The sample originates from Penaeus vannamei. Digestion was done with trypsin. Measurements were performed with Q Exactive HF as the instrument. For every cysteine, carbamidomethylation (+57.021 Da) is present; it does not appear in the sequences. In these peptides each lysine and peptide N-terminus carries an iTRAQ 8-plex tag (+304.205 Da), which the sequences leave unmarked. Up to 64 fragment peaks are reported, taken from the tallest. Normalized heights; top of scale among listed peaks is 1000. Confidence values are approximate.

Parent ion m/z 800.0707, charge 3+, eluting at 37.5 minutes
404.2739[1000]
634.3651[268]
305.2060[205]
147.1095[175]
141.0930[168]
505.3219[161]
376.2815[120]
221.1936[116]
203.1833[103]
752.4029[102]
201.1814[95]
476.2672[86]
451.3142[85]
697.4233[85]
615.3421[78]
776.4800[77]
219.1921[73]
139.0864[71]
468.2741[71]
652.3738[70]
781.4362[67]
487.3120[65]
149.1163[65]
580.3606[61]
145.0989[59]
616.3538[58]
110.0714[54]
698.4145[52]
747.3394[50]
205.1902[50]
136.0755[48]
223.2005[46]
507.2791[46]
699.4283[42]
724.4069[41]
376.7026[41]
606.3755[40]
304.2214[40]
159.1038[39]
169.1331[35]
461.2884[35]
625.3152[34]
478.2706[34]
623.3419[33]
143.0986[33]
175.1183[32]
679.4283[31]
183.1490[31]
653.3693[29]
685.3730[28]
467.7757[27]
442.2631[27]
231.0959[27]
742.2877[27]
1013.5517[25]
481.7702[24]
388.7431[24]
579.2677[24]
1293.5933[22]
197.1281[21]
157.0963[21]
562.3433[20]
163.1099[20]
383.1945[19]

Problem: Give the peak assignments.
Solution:
110.0714	imm H
136.0755	imm Y
376.7026	b3(2+)
388.7431	y4(2+)
451.3142	y1
468.2741	b1
481.7702	b5(2+)
562.3433	y2-H2O
580.3606	y2
615.3421	b2
625.3152	b8(2+)
679.4283	y3
724.4069	a3
747.3394	b10(2+)
752.4029	b3
776.4800	y4

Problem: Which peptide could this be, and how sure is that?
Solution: YFHPLGDDEDEPVEK (prob. 0.99)